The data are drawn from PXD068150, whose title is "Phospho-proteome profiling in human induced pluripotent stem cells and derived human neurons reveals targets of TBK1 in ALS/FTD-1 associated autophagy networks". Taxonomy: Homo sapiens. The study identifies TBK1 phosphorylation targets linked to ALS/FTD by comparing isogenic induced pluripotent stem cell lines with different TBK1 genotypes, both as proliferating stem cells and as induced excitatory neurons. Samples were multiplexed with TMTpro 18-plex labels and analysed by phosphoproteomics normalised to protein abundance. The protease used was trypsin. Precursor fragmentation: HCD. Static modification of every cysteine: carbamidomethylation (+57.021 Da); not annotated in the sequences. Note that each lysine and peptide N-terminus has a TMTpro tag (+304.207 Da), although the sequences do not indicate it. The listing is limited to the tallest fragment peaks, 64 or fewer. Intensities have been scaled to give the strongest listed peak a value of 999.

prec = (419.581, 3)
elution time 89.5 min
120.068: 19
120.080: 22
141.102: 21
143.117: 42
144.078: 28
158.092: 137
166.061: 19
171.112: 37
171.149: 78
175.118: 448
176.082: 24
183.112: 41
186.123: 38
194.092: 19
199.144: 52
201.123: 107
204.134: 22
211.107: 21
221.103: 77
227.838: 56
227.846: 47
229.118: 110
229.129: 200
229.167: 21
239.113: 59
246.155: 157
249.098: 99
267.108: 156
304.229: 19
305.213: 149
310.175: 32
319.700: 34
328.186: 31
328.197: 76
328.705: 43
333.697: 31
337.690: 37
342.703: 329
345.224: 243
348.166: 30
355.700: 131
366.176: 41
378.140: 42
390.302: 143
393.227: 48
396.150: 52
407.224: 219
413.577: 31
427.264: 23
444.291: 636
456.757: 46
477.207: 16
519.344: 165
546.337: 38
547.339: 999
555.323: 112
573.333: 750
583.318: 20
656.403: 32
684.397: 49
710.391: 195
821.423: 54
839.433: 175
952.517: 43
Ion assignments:
mz,ion
175.118,y1
246.155,y2
345.224,y3
444.291,y4
573.333,y5
710.391,y6
355.700,y6(2+)
839.433,y7
547.339,b2
684.397,b3
342.703,b3(2+)
407.224,b4(2+)
456.757,b5(2+)
158.092,y1-NH3
229.129,y2-NH3
328.197,y3-NH3
427.264,y4-NH3
555.323,y5-H2O
821.423,y7-H2O
333.697,b3-H2O(2+)
390.302,a1
519.344,a2
656.403,a3
413.577,precursor-H2O(3+)
143.117,int(VA-CO)
171.112,int(VA)
171.149,int(VV-CO)
199.144,int(VV)
201.123,int(EV-CO)
211.107,int(EV-H2O)
229.118,int(EV)
239.113,int(EH-CO)
249.098,int(EH-H2O)
267.108,int(EH)
310.175,int(EVV-H2O)
328.186,int(EVV)
348.166,int(HEV-H2O)
366.176,int(HEV)
378.140,int(EHE-H2O)
396.150,int(EHE)
305.213,cleaved tag
Candidate: LEHEVVAR
Posterior probability: 0.99
PTMs: only the fixed ones
Chemical formula: C49[13C]7H94N14[15N]2O16
Calculated monoisotopic mass: 1255.7209 Da
Intensity explained: 90%
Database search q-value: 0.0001
Species: Homo sapiens
Order not shown by the fragments: none